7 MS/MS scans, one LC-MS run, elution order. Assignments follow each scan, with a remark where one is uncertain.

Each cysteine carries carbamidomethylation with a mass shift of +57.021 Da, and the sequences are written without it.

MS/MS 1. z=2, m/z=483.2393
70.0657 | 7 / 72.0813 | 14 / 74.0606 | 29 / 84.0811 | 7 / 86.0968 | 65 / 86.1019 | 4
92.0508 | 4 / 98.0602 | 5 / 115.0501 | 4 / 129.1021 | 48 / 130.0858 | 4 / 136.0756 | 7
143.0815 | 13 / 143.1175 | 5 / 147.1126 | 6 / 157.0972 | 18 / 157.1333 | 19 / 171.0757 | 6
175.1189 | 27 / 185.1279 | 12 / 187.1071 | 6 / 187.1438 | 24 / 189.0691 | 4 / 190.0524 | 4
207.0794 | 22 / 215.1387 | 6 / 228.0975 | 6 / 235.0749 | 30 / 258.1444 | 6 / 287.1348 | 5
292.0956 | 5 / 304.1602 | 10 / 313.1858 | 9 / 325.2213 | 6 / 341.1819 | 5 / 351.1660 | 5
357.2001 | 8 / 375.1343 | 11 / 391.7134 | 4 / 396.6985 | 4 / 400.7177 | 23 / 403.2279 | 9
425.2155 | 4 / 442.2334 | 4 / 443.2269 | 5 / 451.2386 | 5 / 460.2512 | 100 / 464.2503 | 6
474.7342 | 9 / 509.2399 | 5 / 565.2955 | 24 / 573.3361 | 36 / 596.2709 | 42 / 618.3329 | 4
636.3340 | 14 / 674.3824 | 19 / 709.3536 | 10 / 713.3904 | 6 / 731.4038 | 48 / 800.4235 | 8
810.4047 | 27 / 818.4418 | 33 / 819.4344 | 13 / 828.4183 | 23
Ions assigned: no assignments
Putative peptide: unidentified

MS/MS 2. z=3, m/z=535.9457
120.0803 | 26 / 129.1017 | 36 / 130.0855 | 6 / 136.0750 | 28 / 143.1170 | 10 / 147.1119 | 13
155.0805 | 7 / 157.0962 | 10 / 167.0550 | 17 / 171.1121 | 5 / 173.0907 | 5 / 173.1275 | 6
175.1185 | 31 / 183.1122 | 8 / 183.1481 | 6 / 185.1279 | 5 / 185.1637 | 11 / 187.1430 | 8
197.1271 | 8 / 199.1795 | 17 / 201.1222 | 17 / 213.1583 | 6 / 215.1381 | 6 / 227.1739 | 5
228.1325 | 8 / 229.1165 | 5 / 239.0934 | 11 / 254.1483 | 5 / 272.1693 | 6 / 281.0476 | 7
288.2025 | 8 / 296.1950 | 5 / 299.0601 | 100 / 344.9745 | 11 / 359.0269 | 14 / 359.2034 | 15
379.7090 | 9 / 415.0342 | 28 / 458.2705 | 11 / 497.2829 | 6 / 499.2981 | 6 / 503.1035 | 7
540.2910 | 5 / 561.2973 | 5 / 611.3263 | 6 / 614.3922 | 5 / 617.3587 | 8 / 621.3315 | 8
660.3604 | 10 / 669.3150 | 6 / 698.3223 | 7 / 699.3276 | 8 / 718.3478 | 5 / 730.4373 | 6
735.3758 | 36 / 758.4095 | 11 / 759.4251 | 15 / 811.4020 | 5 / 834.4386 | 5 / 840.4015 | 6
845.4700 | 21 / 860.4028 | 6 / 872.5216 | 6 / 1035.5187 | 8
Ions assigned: 175.1185 y1, 272.1693 y2, 359.2034 y3, 458.2705 y4, 621.3315 y5, 735.3758 y6, 834.4386 y7, 1035.5187 y9, 157.0962 b2, 228.1325 b3, 718.3478 y6-NH3, 129.1017 a2, 136.0750 immonium Y
Putative peptide: GVATEINSVNYVSPR - high, 99%
Chemical formula: C69H112N20O24 | Precursor error: -0.4 ppm | Residues the ladder does not order: G1-V2, T4-I6, N7-S8

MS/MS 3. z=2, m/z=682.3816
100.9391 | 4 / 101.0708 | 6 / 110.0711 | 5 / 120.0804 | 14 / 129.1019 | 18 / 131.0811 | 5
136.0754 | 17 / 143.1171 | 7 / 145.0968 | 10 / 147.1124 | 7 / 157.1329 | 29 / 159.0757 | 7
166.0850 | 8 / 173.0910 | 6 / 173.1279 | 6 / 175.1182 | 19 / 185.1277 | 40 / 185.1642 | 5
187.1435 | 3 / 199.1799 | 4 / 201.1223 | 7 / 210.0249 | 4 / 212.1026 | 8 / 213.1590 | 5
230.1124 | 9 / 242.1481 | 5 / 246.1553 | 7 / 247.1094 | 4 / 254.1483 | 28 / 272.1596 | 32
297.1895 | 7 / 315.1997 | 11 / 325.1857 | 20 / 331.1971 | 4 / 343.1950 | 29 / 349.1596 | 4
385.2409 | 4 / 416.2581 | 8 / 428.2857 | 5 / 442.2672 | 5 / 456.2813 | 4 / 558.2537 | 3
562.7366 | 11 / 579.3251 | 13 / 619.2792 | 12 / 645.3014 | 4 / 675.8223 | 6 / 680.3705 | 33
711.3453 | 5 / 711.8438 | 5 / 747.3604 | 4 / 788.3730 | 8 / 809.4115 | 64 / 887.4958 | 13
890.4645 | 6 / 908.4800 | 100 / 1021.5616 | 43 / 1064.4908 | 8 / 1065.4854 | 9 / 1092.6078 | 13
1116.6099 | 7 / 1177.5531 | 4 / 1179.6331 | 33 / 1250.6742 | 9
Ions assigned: 175.1182 y1, 908.4800 y7, 1021.5616 y8, 272.1596 b2, 343.1950 b3, 456.2813 b4, 890.4645 y7-H2O, 254.1483 b2-H2O, 325.1857 b3-H2O, 315.1997 a3, 428.2857 a4, 101.0708 immonium Q, 110.0711 immonium H
Putative peptide: KE[Methyl]ALRNHQTPR - low, 50%; else LASSFSVEAILAR - very low, 10%; else K[Methyl]EALRNHQTPR - very low, 10%

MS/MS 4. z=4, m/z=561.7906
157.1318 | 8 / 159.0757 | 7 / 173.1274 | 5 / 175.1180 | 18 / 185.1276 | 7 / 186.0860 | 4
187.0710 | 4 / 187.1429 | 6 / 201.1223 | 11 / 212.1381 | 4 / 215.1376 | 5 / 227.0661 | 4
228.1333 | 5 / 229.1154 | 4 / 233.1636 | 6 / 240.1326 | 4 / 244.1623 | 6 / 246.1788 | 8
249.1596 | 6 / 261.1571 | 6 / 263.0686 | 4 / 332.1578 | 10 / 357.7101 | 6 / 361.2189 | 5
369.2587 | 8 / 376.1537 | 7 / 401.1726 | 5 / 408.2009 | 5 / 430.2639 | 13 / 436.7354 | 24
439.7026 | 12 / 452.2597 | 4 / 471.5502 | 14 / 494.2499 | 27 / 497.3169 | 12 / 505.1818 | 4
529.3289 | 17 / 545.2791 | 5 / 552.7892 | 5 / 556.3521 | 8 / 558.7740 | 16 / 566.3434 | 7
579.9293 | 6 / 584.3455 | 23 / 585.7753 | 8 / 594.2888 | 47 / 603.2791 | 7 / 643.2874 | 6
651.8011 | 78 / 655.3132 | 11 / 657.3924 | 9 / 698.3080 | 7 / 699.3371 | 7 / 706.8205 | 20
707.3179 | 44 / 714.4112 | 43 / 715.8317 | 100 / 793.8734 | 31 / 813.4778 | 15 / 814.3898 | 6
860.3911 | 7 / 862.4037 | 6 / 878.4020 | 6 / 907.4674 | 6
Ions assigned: 175.1180 y1, 603.2791 y5, 436.7354 y7^2+, 494.2499 y8^2+, 558.7740 y9^2+, 594.2888 y10^2+, 651.8011 y11^2+, 715.8317 y12^2+, 793.8734 y14^2+, 430.2639 b4, 529.3289 b5, 657.3924 b6, 714.4112 b7, 357.7101 b7^2+, 813.4778 b8, 699.3371 y6-NH3, 585.7753 y10-NH3^2+, 643.2874 y11-NH3^2+, 706.8205 y12-H2O^2+, 707.3179 y12-NH3^2+, 212.1381 b2-H2O, 159.0757 int DA-CO, 173.1274 int SI-CO, 186.0860 int QG, 187.0710 int DA, 201.1223 int SI, 228.1333 int VQ, 401.1726 int EDR
Putative peptide: KTSIVQGVQDAEDRLNEANR picked at isotope +1 - high, 99%
Chemical formula: C91H155N31O35 | Residues the ladder does not order: K1-I4, R14-L15, N16-N19

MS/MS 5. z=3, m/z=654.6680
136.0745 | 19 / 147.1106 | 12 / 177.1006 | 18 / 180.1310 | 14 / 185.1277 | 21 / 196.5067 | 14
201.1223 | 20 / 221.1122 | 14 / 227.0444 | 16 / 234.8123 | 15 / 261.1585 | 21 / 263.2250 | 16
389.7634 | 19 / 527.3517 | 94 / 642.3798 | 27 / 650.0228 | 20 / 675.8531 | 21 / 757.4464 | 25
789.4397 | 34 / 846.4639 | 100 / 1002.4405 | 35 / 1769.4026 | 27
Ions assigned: 147.1106 y1, 527.3517 y5, 642.3798 y6, 789.4397 y7, 846.4639 y8, 185.1277 b2, 1002.4405 b11, 201.1223 int TV
Putative peptide: LAN[Deamidated]GTVDGTGDIGFDPLGLK picked at isotope +1 - fairly high, 90%
Chemical formula: C86H137N21O31 | Residues the ladder does not order: L1-A2, N3-D11, P16-L19

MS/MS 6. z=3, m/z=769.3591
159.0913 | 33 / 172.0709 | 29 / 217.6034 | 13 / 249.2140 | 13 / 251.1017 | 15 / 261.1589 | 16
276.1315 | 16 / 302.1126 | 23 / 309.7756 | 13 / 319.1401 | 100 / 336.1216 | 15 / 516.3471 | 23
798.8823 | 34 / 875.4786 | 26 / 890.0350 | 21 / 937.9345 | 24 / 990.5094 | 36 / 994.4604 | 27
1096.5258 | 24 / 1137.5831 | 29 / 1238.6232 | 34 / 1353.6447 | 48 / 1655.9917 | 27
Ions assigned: no assignments
Putative peptide: unidentified

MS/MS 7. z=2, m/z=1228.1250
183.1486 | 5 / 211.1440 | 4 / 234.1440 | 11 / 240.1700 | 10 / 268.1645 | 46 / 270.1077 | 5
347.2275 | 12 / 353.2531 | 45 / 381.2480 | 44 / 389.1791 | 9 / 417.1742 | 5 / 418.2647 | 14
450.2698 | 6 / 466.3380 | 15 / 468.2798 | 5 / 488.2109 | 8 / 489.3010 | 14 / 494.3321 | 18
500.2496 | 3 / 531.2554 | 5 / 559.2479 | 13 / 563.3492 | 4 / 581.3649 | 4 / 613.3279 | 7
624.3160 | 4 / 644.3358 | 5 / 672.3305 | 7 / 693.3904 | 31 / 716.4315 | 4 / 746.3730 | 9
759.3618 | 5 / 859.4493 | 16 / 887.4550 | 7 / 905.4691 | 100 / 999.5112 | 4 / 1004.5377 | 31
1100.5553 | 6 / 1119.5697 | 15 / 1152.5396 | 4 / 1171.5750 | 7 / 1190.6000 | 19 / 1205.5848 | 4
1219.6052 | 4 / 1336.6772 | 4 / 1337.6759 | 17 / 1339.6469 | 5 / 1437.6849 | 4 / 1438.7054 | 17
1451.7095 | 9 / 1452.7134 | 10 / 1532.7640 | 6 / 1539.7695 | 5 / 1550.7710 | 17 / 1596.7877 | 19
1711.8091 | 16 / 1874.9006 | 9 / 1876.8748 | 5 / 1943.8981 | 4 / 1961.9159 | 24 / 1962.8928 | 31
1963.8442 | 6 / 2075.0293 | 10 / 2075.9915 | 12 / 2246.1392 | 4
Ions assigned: 234.1440 y2, 347.2275 y3, 418.2647 y4, 489.3010 y5, 693.3904 y7, 905.4691 y9, 1596.7877 y15, 211.1440 b2, 268.1645 b3, 887.4550 y9-H2O, 183.1486 a2, 240.1700 a3, 270.1077 int PDG, 417.1742 int PDGF, 488.2109 int PDGFA, 559.2479 int PDGFAA
Putative peptide: LPGAISFDGTQFSDIPDGFAALSK picked at isotope +1 - fairly high, 85%
Chemical formula: C112H168N26O36 | Residues the ladder does not order: L1-P2, A4-G9, T10-I15, P16-D17, G18-F19, S23-K24

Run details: Conditions of this sample: organism: bacterioplankton community (unclassified bacteria); material: seawater, 0.2-3 µm filter fraction (free-living bacteria); setting: coastal North Sea, 1 m depth, spring phytoplankton bloom; time: sampling day 7; time of day: 9 pm (late); fraction: gel slice 19. Protease for the digest: trypsin. How were the spectra acquired? On Q Exactive, using HCD.